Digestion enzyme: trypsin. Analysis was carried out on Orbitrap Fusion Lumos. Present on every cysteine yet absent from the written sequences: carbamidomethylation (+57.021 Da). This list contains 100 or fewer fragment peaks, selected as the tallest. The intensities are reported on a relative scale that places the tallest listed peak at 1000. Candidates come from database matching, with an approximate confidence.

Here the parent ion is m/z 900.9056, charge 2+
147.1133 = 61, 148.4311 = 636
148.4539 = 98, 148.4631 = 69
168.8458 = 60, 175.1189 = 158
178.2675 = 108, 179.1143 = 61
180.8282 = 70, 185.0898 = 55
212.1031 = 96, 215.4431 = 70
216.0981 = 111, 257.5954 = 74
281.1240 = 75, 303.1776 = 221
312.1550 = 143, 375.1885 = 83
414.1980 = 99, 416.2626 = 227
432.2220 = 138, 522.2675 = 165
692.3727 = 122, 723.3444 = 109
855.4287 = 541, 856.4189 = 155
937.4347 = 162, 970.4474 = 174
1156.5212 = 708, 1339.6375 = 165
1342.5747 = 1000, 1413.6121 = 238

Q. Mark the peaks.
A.
175.1189  y(1)+
303.1776  y(2)+
432.2220  y(3)+
692.3727  y(5)+
855.4287  y(6)+
970.4474  y(7)+
1156.5212  y(9)+
1342.5747  y(11)+
1413.6121  y(12)+
216.0981  internal-TN

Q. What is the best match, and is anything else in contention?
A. ATTNAGEGEDYFIEQR 0.99